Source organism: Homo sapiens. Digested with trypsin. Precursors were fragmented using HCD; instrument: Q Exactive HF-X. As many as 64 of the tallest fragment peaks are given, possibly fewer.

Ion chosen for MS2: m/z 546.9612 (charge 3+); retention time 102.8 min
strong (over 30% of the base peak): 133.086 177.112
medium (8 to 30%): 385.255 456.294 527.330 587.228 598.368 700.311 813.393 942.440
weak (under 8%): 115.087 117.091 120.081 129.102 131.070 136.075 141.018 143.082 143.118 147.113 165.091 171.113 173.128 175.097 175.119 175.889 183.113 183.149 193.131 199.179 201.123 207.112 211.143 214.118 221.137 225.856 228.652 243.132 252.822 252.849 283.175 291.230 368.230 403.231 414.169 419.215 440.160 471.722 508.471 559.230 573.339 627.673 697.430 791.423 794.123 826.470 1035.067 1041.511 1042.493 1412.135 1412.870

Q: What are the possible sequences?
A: [Acetyl]-MEHFLLEVAAAPLR 99%

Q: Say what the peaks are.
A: internal AA-CO 115.087, immonium F 120.081, internal AA 143.082, internal VA-CO 143.118, internal VA 171.113, y1 175.119, internal PL-CO 183.149, y3++ 193.131, internal PL 211.143, internal AAA 214.118, y4++ 228.652, internal LE 243.132, y3-NH3 368.230, y3 385.255, b3 440.160, y4 456.294, b7++ 471.722, y5 527.330, a4 559.230, b4 587.228, y6 598.368, y7 697.430, b5 700.311, b6 813.393, y8 826.470, b7 942.440, b8 1041.511

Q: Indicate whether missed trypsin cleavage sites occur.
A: Count: 0.

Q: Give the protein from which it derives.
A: Midasin (MDN1, Q9NU22), residues 1 to 14.